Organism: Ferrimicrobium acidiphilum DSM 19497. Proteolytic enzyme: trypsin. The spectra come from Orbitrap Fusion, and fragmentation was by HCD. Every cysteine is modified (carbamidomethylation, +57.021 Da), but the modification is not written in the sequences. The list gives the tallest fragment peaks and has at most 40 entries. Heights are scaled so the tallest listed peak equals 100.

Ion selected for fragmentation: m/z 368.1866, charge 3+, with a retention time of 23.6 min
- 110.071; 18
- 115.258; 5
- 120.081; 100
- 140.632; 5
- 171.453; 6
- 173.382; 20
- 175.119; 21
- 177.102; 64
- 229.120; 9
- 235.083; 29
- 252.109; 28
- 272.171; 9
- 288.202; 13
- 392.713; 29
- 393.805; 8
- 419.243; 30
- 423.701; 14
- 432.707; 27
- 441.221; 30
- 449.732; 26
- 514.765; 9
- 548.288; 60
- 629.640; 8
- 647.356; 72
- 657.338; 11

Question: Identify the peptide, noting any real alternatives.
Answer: GFNHVEMIR
How sure: high

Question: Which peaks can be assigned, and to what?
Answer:
  175.119 y1
  288.202 y2
  419.243 y3
  548.288 y4
  647.356 y5
  392.713 y6(2+)
  449.732 y7(2+)
  441.221 y7-17(2+)
  177.102 a2
  229.120 internal-VE
  252.109 internal-NH
  110.071 H immonium
  120.081 F immonium